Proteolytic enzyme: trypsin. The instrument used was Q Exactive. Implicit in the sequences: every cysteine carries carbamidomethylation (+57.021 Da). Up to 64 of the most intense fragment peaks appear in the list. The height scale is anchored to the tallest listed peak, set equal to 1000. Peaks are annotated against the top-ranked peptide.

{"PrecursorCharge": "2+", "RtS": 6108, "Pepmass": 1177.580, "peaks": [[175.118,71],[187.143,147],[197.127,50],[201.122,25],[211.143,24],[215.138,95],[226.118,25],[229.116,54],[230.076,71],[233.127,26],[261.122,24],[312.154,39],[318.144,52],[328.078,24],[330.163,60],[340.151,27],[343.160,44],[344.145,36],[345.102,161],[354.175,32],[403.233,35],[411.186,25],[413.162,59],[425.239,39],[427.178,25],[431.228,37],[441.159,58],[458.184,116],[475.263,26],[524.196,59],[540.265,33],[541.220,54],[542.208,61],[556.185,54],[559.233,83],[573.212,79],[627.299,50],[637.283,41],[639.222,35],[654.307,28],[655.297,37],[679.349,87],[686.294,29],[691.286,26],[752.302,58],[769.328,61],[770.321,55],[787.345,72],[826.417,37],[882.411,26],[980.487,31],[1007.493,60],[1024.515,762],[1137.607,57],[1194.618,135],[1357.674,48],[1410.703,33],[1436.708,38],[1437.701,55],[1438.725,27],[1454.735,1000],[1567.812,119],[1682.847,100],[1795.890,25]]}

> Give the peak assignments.
ion	m/z
y1	175.118
a2	187.143
b2-H2O	197.127
int. ID-CO	201.122
int. LP	211.143
b2	215.138
int. ID	229.116
int. DN	230.076
int. PY-CO	233.127
int. PY	261.122
b3-H2O	312.154
int. PYG	318.144
b3	330.163
int. IDN	343.160
int. DLD	344.145
int. DND	345.102
b4-NH3	427.178
int. LPYG	431.228
int. IDND	458.184
y4	475.263
b5-H2O	541.220
b5-NH3	542.208
b5	559.233
b6-H2O	654.307
b6-NH3	655.297
y6	679.349
b7-H2O	769.328
b7-NH3	770.321
b7	787.345
y7	826.417
b8-H2O	882.411
y9-NH3	1007.493
y9	1024.515
y10	1137.607
y11	1194.618
y12	1357.674
y13-NH3	1437.701
y13	1454.735
y14	1567.812
y15	1682.847

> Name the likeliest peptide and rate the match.
TIDNDLDLPYGIPTFGFQTAR
ID confidence: 0.99